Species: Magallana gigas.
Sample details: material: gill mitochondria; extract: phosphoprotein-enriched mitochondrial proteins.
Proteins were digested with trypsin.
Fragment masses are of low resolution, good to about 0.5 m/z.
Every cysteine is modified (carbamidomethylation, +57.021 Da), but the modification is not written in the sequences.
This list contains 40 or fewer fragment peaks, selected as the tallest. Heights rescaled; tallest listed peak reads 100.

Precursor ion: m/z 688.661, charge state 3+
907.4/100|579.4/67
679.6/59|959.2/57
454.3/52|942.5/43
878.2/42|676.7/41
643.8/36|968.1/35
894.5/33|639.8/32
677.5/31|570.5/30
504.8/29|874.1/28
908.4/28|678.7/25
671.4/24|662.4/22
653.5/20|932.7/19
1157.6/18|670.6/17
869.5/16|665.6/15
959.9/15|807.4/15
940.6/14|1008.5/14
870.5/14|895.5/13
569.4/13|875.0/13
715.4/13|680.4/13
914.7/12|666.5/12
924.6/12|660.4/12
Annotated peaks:
907.4 y8
579.4 b9 2+
454.3 y8 2+
878.2 b15 2+
968.1 y16 2+
570.5 b9-H2O 2+
504.8 y9 2+
908.4 y8 M+1
1157.6 b9
1008.5 y9
Shortlist: {"KQYDSFTWTPDQTGVYK": 0.90}
Modified residues: none
Formula: C95H134N22O30
Cleavages seen: 4 of 16
Neutral mass: 2062.961 Da
Order taken from the database: Q2-W8, P10-V15, Y16-K17